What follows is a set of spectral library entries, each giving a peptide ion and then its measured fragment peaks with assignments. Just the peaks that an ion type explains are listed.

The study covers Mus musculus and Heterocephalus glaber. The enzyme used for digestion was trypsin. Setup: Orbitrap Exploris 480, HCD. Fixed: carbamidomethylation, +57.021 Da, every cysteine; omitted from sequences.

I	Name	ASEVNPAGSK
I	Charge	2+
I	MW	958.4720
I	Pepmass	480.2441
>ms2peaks
'129.103','9' [y1-H2O]
'131.082','23' [a2]
'141.066','17' [b2-H2O]
'147.113','4' [y1]
'159.076','25' [b2]
'189.087','10' [internal-SE-CO]
'199.072','8' [internal-SE-H2O]
'201.123','5' [internal-EV-CO]
'211.108','3' [internal-EV-H2O]
'212.104','5' [internal-NP]
'214.118','6' [internal-VN]
'217.083','16' [internal-SE]
'229.118','2' [internal-EV]
'230.134','4' [y5^2]
'234.145','3' [y2]
'270.109','32' [b3-H2O]
'288.120','11' [b3]
'291.167','16' [y3]
'313.151','5' [internal-PAGS]
'340.162','3' [internal-NPAG]
'362.204','6' [y4]
'441.243','7' [y5-H2O]
'459.257','100' [y5]
'556.277','8' [y6-NH3]
'573.300','67' [y6]
'672.368','61' [y7]
'783.404','15' [y8-H2O]
'801.411','37' [y8]
'870.429','4' [y9-H2O]
'888.448','15' [y9]
$$$$
Certainty: high, 99%